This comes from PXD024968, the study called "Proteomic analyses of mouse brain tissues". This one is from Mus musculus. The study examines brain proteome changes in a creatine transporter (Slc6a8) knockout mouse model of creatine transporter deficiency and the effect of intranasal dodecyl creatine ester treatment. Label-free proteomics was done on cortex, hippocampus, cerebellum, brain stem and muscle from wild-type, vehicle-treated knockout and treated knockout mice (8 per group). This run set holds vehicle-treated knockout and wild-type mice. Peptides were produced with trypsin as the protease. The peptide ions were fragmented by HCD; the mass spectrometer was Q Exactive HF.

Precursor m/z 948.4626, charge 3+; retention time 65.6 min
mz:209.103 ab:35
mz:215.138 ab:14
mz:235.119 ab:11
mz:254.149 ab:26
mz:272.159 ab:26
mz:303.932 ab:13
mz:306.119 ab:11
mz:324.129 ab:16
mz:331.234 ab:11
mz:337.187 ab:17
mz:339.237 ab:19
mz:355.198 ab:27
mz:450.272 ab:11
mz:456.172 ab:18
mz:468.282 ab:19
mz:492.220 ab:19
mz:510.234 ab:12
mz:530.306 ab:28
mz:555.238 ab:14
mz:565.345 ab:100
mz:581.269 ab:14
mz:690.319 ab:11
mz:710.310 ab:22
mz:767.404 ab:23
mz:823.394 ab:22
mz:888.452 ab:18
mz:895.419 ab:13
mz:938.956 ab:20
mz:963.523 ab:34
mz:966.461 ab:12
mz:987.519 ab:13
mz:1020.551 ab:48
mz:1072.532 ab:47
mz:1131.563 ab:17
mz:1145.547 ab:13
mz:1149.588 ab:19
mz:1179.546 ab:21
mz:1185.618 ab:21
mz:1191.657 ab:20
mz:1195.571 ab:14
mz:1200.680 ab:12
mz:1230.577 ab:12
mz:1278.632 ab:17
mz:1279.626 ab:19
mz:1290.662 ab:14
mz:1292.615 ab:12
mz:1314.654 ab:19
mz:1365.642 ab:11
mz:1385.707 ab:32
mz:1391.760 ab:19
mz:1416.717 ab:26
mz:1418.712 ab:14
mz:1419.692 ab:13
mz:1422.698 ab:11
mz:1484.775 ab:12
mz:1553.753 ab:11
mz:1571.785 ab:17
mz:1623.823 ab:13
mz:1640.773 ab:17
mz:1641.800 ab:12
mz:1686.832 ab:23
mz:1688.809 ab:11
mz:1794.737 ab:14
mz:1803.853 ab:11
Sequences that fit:
1. LGTITPDGADVYSFQEEGPVSDPHLAK | 0.99
Mods: none
Precursor error: -0.1 ppm
Matched intensity: 37%
Backbone bonds with an ion: 13 of 26
Protein match: Ubiquitin carboxyl-terminal hydrolase 13 (Usp13, Q5BKP2)
Location: 258-284
Taxon: Mus musculus
Stretches of unproven order: G2-T3, I4-T5, P6-V11, F14-Q15, P19-V20, S21-D22, P23-H24, L25-K27
What each peak is: 331.23 is y3 +LAK; 565.35 is y5 +PH; 767.40 is y7 +SD; 963.52 is y9 +PV; 1020.55 is y10 +G; 1149.59 is y11 +E; 1278.63 is y12 +E; 1553.75 is y14 +FQ; 1640.77 is y15 +S; 1803.85 is y16 +Y; 1179.55 is y22 2+; 1365.64 is y26 2+; 272.16 is b3 +LGT; 254.15 is b3-H2O; 468.28 is b5-H2O; 1419.69 is b14-H2O; 456.17 is PDGAD internal; 555.24 is PDGADV internal; 1279.63 is y12 isotope